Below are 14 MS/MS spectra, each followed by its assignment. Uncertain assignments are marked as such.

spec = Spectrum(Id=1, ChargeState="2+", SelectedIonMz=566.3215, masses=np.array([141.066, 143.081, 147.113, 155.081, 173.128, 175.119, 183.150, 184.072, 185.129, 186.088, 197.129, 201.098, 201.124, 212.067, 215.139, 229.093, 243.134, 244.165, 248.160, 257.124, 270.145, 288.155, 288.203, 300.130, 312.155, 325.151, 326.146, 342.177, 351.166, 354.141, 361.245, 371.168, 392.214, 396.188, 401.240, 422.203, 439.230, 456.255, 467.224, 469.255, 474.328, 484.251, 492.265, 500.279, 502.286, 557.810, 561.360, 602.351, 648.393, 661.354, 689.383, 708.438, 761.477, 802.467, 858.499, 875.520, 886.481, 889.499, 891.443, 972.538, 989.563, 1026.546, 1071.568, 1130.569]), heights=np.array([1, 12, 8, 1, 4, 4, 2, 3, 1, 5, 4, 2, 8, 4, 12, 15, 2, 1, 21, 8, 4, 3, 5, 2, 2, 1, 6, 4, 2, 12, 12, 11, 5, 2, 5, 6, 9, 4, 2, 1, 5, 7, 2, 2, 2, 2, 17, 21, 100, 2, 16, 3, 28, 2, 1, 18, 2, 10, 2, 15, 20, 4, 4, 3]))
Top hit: AANNISSLLTK (0.99)
What each peak is: b2 at 143.08, y1 at 147.11, IS-28 internal at 173.13, AN internal at 186.09, LT-18 internal at 197.13, NN-28 internal at 201.10, IS internal at 201.12, LT internal at 215.14, NN internal at 229.09, y2 at 248.16, b3 at 257.12, ISS-18 internal at 270.15, ISS internal at 288.16, ANN internal at 300.13, NNI internal at 342.18, b4-17 at 354.14, y3 at 361.25, b4 at 371.17, ISSL internal at 401.24, a5 at 456.26, b5-17 at 467.22, y4 at 474.33, b5 at 484.25, precursor-17(2+) at 557.81, y5 at 561.36, y6 at 648.39, y7 at 761.48, y8-17 at 858.50, y8 at 875.52, y9-17 at 972.54, y9 at 989.56

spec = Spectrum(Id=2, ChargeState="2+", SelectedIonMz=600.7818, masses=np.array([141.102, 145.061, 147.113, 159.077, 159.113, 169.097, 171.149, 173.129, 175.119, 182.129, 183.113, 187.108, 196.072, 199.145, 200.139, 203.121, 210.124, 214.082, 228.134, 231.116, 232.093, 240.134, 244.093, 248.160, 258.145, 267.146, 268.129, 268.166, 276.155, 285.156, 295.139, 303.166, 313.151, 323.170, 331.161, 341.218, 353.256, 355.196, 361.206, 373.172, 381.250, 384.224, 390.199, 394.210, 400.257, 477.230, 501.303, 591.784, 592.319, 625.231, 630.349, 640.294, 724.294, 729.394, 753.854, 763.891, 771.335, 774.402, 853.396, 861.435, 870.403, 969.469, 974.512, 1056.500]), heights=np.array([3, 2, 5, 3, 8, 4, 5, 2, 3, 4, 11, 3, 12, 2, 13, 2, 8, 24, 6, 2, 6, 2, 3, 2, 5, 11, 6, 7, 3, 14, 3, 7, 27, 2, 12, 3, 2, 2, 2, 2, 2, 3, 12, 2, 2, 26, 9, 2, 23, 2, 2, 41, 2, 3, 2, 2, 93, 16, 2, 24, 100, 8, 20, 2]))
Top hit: GSSVVMYSNEK (0.99)
What each peak is: b2 at 145.06, y1 at 147.11, SV-28 internal at 159.11, SV-18 internal at 169.10, VV-28 internal at 171.15, SV internal at 187.11, VV internal at 199.15, VM-28 internal at 203.12, b3-18 at 214.08, VM internal at 231.12, b3 at 232.09, NE internal at 244.09, y2-18 at 258.15, y2 at 276.16, a4 at 303.17, b4-18 at 313.15, b4 at 331.16, y3-17 at 373.17, y3 at 390.20, y4 at 477.23, y5 at 640.29, y6 at 771.34, y7 at 870.40, y8 at 969.47, y9 at 1056.50

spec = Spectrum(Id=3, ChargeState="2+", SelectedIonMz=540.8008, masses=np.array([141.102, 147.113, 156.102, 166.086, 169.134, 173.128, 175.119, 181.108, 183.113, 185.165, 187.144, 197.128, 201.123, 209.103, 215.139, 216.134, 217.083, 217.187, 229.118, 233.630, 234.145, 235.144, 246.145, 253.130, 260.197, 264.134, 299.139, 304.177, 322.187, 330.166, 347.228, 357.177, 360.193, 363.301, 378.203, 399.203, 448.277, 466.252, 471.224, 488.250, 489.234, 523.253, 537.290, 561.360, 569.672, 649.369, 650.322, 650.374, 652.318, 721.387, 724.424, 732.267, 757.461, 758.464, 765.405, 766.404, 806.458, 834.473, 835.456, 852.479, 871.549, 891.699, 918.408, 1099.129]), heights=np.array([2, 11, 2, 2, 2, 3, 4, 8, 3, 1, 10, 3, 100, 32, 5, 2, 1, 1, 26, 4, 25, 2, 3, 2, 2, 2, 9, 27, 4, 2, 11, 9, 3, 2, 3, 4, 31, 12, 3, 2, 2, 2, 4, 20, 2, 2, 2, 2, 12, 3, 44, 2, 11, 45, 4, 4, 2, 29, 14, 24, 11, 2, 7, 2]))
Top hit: DLQYITISK (0.99)
What each peak is: y1 at 147.11, IT-28 internal at 187.14, IT-18 internal at 197.13, a2 at 201.12, IT internal at 215.14, y2-18 at 216.13, b2 at 229.12, y2 at 234.15, y3 at 347.23, b3 at 357.18, YIT-18 internal at 360.19, YIT internal at 378.20, y4 at 448.28, y5 at 561.36, y6 at 724.42, y7-18 at 834.47, y7-17 at 835.46, y7 at 852.48

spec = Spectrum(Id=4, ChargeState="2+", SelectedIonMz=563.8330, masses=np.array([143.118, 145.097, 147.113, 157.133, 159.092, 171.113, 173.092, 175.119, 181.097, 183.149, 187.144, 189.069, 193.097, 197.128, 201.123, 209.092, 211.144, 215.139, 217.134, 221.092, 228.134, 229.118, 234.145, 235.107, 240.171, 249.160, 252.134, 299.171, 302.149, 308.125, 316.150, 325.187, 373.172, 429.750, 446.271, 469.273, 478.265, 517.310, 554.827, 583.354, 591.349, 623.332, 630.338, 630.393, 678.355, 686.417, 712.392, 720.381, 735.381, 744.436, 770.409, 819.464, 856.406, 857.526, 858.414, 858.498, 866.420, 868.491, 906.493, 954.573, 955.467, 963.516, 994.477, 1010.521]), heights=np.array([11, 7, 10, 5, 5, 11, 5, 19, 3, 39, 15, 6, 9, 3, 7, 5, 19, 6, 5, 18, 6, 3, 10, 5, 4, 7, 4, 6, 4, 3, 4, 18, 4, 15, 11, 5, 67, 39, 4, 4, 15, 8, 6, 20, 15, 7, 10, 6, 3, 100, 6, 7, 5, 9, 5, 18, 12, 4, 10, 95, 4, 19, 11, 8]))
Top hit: ATPINLASAIR (0.99)
What each peak is: a2 at 145.10, b2 at 173.09, y1 at 175.12, b3-18 at 252.13, NLA internal at 299.17, PIN internal at 325.19, y4 at 446.27, y9-17(2+) at 469.27, y5 at 517.31, precursor-18(2+) at 554.83, y6 at 630.39, y7 at 744.44, y8 at 857.53, y9 at 954.57

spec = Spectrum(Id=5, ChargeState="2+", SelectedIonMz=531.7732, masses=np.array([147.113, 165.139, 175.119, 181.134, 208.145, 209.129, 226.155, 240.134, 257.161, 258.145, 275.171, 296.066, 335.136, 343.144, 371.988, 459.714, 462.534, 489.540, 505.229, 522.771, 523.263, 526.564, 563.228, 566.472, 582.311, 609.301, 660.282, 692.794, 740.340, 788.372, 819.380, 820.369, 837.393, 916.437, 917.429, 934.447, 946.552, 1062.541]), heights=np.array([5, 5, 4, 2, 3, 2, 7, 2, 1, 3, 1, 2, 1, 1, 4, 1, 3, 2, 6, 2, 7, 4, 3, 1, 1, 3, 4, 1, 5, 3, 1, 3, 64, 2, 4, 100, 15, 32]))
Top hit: KPPMNGYQK (0.99)
What each peak is: y1 at 147.11, b2-18 at 208.15, b2-17 at 209.13, b2 at 226.16, y2-18 at 257.16, y2-17 at 258.15, y2 at 275.17, NGY internal at 335.14, PMN internal at 343.14, precursor-18(2+) at 522.77, precursor-17(2+) at 523.26, PMNGY internal at 563.23, y5 at 609.30, PPMNGY internal at 660.28, y6 at 740.34, b7 at 788.37, y7-17 at 820.37, y7 at 837.39, b8 at 916.44, y8 at 934.45, precursor at 1062.54

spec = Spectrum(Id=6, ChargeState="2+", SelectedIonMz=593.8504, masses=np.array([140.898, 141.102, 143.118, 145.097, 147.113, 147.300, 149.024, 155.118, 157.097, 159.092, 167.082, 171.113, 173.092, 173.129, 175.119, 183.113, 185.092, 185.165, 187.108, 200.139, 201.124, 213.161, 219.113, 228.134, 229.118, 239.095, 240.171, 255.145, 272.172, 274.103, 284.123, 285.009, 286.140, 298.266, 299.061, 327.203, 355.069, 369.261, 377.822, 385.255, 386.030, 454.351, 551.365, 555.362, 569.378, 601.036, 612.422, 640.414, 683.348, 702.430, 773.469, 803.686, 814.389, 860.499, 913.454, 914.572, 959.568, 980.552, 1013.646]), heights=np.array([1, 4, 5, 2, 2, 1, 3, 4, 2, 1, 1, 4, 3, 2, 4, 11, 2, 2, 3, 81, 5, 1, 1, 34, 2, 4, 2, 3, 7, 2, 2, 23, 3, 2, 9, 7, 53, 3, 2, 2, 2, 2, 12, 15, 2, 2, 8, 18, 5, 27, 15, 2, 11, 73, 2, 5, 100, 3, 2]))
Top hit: NIVSAFGIIPR (0.99)
What each peak is: GI-28 internal at 143.12, GI internal at 171.11, y1 at 175.12, IV-28 internal at 185.17, VS internal at 187.11, a2 at 200.14, IV internal at 213.16, AF internal at 219.11, b2 at 228.13, y2-17 at 255.15, y2 at 272.17, b3 at 327.20, y3 at 385.26, y5 at 555.36, y6 at 702.43, y7 at 773.47, y8 at 860.50, y9 at 959.57

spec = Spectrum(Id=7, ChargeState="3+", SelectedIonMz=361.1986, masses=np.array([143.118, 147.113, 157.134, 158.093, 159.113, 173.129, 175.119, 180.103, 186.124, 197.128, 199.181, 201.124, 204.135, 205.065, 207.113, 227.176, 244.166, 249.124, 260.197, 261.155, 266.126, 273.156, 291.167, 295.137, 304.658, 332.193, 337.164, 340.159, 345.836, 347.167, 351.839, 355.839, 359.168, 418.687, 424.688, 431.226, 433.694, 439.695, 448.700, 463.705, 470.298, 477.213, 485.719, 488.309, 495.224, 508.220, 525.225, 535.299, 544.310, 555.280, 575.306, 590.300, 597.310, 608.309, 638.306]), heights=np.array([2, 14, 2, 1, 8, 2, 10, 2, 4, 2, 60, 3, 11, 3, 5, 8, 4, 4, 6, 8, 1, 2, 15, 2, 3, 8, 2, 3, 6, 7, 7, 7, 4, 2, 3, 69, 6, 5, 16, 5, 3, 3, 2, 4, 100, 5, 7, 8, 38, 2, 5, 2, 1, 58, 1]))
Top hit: M[Oxidation]IYLARNGK (0.80)
What each peak is: y1 at 147.11, y2-18 at 186.12, b2-64 at 197.13, y2 at 204.14, y5(2+) at 273.16, b7-17(2+) at 431.23, b5-64 at 544.31, b5-18 at 590.30, b5 at 608.31

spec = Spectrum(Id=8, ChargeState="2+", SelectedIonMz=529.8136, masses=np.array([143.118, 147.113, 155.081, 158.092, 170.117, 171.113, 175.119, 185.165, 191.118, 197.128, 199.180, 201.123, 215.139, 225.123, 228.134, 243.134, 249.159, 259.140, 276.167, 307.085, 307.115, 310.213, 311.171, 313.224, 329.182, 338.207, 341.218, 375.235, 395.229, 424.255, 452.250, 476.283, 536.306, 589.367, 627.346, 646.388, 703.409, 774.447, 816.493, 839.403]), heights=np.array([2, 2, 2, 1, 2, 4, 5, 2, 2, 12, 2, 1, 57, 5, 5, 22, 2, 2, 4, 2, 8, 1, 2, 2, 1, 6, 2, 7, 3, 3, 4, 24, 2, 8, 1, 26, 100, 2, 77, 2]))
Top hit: EILGGLTVTR (0.99)
What each peak is: LG-28 internal at 143.12, y1-17 at 158.09, LG internal at 171.11, y1 at 175.12, TV internal at 201.12, a2 at 215.14, b2-18 at 225.12, LGG internal at 228.13, b2 at 243.13, y2-17 at 259.14, y2 at 276.17, GGLT internal at 329.18, b3-18 at 338.21, ILGG internal at 341.22, y3 at 375.24, b4-18 at 395.23, b5-18 at 452.25, y4 at 476.28, y5 at 589.37, y6 at 646.39, y7 at 703.41, y8 at 816.49

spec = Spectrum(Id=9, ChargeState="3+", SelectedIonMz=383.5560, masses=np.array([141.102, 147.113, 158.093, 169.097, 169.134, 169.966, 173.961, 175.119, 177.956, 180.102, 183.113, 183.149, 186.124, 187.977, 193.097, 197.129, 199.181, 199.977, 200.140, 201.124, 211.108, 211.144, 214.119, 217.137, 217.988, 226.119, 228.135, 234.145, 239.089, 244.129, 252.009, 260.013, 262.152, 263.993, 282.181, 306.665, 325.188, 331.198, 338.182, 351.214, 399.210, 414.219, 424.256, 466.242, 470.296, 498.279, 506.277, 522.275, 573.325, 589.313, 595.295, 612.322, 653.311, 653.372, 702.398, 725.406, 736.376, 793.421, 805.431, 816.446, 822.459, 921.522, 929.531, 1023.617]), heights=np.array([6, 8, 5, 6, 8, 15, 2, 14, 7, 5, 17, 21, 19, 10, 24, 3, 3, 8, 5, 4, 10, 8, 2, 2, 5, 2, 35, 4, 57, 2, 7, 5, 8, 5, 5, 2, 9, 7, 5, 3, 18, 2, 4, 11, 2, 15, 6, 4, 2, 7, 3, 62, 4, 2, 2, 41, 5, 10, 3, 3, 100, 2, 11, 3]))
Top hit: LNVPLNVHSR (0.99)
What each peak is: y1-17 at 158.09, VP-28 internal at 169.13, y1 at 175.12, PL-28 internal at 183.15, NV-28 internal at 186.12, VP internal at 197.13, a2 at 200.14, b2-17 at 211.11, PL internal at 211.14, NV internal at 214.12, b2 at 228.14, y2 at 262.15, y5(2+) at 306.67, PLN internal at 325.19, y3 at 399.21, b4 at 424.26, y4 at 498.28, y5-17 at 595.30, y5 at 612.32, y6 at 725.41, y7-17 at 805.43, y7 at 822.46, y8 at 921.52

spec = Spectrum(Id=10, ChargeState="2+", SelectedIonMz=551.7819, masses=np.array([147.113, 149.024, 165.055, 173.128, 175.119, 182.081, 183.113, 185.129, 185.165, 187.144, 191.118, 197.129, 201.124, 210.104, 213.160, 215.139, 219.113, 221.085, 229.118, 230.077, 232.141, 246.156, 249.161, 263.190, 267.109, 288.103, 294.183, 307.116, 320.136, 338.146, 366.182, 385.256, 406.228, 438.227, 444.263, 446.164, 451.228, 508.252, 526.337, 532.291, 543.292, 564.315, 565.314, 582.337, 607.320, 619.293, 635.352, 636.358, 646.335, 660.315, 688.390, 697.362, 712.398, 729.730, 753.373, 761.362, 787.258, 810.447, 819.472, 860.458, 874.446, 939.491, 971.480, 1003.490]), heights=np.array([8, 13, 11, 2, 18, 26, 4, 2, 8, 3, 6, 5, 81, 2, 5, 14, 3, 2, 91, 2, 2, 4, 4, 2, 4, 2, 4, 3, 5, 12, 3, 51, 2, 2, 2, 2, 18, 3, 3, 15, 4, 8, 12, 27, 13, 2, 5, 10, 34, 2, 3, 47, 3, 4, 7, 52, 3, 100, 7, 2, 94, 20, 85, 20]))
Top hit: VELDNM[Oxidation]PLR (0.99)
What each peak is: y1 at 175.12, a2 at 201.12, b2 at 229.12, DN internal at 230.08, y3 at 385.26, y4 at 532.29, y5-64 at 582.34, y5 at 646.34, y6-64 at 697.36, y6 at 761.36, y7-64 at 810.45, y7 at 874.45, y8-64 at 939.49, y8 at 1003.49

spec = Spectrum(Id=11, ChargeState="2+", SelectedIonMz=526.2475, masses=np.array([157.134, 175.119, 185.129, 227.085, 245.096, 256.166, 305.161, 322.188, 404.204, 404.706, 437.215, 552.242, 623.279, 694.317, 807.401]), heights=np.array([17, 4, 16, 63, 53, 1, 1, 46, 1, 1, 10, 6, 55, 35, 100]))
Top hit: M[Oxidation]PGTMETLR (0.55)
What each peak is: y1 at 175.12, b2-18 at 227.09, b2 at 245.10, y7(2+) at 404.20, y7(2+) M+1 at 404.71, y7 at 807.40

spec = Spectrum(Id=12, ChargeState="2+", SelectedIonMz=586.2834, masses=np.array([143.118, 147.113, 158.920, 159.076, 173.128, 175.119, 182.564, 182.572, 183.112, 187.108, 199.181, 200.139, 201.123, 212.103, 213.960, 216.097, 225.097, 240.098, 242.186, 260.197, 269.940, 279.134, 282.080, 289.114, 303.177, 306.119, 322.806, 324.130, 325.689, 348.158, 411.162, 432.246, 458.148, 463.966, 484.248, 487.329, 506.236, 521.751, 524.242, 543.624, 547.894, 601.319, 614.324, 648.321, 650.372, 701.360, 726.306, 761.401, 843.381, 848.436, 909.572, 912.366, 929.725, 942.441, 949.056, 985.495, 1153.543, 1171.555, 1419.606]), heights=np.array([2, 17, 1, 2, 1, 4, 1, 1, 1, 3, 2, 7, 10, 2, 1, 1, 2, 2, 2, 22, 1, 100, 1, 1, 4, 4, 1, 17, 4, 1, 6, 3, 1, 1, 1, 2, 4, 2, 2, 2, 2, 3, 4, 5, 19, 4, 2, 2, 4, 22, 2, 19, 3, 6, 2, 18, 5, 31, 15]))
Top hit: DAHSLTDGDIK (0.99)
What each peak is: y1 at 147.11, a2 at 159.08, y2-18 at 242.19, y2 at 260.20, b3-18 at 306.12, b3 at 324.13, b4 at 411.16, y4 at 432.25, y9-18(2+) at 484.25, b5-18 at 506.24, b5 at 524.24, y6 at 648.32, y7 at 761.40, y8 at 848.44, b9 at 912.37, y9 at 985.50, precursor at 1171.56

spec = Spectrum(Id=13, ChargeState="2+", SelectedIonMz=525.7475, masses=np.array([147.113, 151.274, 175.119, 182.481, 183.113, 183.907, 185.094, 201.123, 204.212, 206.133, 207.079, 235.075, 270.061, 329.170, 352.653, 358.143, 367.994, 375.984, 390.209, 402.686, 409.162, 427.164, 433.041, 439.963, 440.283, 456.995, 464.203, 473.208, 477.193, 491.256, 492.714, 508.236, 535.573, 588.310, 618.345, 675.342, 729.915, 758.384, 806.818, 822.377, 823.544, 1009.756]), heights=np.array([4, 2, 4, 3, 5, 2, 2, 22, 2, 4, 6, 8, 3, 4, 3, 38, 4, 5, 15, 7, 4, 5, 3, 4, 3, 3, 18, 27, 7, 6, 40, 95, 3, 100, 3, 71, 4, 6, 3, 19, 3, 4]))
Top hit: EVM[Oxidation]SPTGSAR (0.99)
What each peak is: y1 at 175.12, SP internal at 185.09, a2 at 201.12, M[Oxidation]S-28 internal at 207.08, M[Oxidation]S internal at 235.08, y7-18(2+) at 329.17, b3-18 at 358.14, y4 at 390.21, y8-18(2+) at 402.69, y5 at 491.26, y6 at 588.31, y7 at 675.34, y8-64 at 758.38, y8 at 822.38

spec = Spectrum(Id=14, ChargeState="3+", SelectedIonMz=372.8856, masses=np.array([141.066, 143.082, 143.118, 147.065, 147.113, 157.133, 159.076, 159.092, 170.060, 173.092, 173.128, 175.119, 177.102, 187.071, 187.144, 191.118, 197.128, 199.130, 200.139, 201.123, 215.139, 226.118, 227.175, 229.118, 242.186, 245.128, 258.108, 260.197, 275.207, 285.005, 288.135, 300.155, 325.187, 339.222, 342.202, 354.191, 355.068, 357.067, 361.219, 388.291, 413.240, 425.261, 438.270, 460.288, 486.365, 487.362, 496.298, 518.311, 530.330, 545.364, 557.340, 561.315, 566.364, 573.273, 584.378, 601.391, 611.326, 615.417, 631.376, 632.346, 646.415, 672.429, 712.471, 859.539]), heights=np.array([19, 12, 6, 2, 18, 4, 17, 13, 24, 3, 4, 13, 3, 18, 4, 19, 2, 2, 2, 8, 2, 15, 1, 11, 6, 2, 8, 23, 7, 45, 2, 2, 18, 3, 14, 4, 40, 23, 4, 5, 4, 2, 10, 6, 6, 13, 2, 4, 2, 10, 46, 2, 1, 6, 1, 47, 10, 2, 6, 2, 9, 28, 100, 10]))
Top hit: ADAFPQVLKK (0.99)
What each peak is: y1 at 147.11, a2 at 159.08, b2 at 187.07, b3 at 258.11, y2 at 275.21, PQV internal at 325.19, y3 at 388.29, PQVL internal at 438.27, y4 at 487.36, PQVLK internal at 566.36, y5 at 615.42, y6 at 712.47, y7 at 859.54

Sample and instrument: Species: Mus musculus. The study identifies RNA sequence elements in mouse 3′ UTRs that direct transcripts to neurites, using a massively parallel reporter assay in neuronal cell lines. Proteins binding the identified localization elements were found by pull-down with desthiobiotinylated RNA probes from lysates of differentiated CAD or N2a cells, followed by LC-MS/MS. Protease for the digest: trypsin. What were the spectra measured on? Q Exactive HF. Processing: isotope clusters collapsed and converted to charge 1; other peaks left as measured.